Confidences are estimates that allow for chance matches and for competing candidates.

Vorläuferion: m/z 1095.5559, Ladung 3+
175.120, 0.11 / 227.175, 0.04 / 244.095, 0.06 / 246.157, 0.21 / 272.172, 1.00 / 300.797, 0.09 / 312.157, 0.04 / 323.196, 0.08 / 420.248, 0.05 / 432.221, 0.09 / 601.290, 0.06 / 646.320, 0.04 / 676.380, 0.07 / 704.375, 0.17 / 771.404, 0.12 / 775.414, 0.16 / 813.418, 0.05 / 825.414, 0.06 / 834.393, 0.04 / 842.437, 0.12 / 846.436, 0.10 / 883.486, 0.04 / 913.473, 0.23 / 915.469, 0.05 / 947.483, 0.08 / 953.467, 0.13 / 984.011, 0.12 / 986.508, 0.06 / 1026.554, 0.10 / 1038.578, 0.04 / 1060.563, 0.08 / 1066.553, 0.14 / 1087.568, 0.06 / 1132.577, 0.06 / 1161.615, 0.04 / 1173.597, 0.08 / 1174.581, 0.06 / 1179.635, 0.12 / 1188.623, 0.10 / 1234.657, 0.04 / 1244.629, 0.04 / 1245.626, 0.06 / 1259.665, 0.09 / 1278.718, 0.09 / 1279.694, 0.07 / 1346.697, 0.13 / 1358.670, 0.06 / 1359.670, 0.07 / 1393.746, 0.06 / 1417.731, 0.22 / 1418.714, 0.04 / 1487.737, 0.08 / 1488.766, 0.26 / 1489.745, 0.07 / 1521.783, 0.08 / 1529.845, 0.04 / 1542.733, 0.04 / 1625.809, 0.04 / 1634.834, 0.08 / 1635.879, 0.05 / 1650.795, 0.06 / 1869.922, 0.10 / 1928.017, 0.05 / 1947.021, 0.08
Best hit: EREPELAQLLVDQIYENAM[Oxidation]IAAGLVDDPR
Estimated confidence: almost certain, 99%
PTMs: oxidation on M19
Elemental formula: C142H230N38O49S
Calculated mass: 3283.6395 Da
Intensity explained: 47%
Cleavages seen: 19 of 28
From protein: Heat shock protein 75 kDa, mitochondrial (Trap1, Q5XHZ0)
Position in protein: 661-689
Order taken from the database: E1-A7, G23-L24, V25-D27
Assignments: 175.120: y1 | 227.175: int. LL | 244.095: int. DQ | 272.172: y2 | 601.290: y5 | 771.404: y7 | 825.414: b7 | 842.437: y8 | 913.473: y9 | 953.467: b8 | 1026.554: y10 | 1066.553: b9 | 1161.615: b10-H2O | 1173.597: y11 | 1179.635: b10 | 1244.629: y12 | 1245.626: y12 13C | 1278.718: b11 | 1358.670: y13 | 1359.670: y13 13C | 1393.746: b12 | 1487.737: y14 | 1521.783: b13 | 1650.795: y15

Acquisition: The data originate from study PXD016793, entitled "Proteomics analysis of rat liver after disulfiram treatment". The sample was obtained from Rattus norvegicus. The sample: strain: Sprague-Dawley; material: liver; treatment: none (standard diet alone); dose: 0 mg/kg body weight; medium: standard diet; time: 12 weeks. The protein sample was treated with trypsin for digestion. How were the spectra acquired? On Q Exactive, using HCD.